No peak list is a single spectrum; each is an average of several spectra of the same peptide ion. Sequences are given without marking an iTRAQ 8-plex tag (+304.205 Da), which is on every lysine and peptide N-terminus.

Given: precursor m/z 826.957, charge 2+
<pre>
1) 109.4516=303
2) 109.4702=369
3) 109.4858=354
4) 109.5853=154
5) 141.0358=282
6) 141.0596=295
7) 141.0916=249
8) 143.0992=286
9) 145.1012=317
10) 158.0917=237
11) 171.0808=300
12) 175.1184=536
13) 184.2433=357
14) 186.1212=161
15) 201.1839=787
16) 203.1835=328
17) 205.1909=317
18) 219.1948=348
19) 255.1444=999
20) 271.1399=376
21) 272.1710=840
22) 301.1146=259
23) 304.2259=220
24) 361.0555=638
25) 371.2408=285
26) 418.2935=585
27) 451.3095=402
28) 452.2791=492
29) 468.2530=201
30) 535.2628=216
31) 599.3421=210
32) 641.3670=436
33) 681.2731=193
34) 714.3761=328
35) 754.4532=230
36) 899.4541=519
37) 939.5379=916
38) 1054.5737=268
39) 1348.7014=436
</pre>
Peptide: FFDNAIGVNVPR
How sure: high
Other possibilities: none
Stretches of unproven order: N4-A5, G7-N9
Labelled peaks:
* 255.1444 = y2-NH3
* 939.5379 = y9
* 272.1710 = y2
* 175.1184 = y1
* 899.4541 = b5
* 452.2791 = b1
* 641.3670 = y6
* 271.1399 = GVN internal
* 714.3761 = b3
* 371.2408 = y3
* 1054.5737 = y10
* 301.1146 = DNA internal
* 158.0917 = y1-NH3
* 754.4532 = y7
* 599.3421 = b2
* 468.2530 = y4-NH3

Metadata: This one is from Arabidopsis thaliana. Which fragmentation method? HCD.